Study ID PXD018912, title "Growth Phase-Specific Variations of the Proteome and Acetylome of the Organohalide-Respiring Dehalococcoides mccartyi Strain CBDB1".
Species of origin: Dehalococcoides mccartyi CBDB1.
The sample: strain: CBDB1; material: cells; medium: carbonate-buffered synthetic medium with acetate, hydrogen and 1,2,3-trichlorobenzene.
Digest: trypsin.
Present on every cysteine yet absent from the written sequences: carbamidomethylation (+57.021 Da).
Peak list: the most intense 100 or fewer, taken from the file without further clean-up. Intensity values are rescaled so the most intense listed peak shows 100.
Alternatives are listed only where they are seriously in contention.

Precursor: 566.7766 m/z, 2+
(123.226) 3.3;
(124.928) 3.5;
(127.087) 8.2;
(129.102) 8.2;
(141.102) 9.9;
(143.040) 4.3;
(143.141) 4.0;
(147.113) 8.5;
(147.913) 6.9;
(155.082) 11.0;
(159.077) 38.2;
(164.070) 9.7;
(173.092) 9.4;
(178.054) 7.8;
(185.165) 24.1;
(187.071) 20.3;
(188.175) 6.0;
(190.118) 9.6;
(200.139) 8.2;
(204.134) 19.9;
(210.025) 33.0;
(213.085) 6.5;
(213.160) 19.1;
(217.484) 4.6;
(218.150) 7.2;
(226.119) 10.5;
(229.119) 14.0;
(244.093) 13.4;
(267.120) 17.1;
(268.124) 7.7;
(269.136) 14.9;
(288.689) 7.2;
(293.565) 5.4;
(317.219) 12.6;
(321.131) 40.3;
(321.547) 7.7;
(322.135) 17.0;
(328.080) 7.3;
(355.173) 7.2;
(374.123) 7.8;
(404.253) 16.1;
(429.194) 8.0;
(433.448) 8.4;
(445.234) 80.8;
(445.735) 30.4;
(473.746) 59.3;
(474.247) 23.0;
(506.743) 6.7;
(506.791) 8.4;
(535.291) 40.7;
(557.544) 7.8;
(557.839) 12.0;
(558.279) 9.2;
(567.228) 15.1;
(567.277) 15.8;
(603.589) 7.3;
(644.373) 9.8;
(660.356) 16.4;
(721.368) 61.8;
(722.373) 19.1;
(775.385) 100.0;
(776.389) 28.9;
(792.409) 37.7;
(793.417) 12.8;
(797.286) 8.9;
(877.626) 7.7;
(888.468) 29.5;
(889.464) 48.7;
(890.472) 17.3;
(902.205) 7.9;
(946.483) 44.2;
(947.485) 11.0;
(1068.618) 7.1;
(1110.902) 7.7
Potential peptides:
1. DAGPAWMSIGK	99%
Elemental formula: C50H77N13O15S; Calculated monoisotopic mass: 1131.5383 Da; Precursor mass error: +0.3 ppm; Protein: Cell division protein FtsZ (ftsZ, A0A916KM83); Species: Dehalococcoides mccartyi; Neutral mass: 1131.539 Da; Stretches of unproven order: D1-A2
Assignments: 127.087 = internal-GP-CO | 129.102 = y(1)-H2O+ | 147.113 = y(1)+ | 155.082 = internal-GP | 159.077 = a(2)+ | 187.071 = b(2)+ | 204.134 = y(2)+ | 226.119 = internal-AGP | 244.093 = b(3)+ | 317.219 = y(3)+ | 404.253 = y(4)+ | 445.234 = y(8)++ | 445.735 = y(8)++ iso1 | 473.746 = y(9)++ | 474.247 = y(9)++ iso1 | 535.291 = y(5)+ | 721.368 = y(6)+ | 722.373 = y(6)+ iso1 | 775.385 = y(7)-NH3+ | 776.389 = y(7)-NH3+ iso1 | 792.409 = y(7)+ | 793.417 = y(7)+ iso1 | 889.464 = y(8)+ | 890.472 = y(8)+ iso1 | 946.483 = y(9)+ | 947.485 = y(9)+ iso1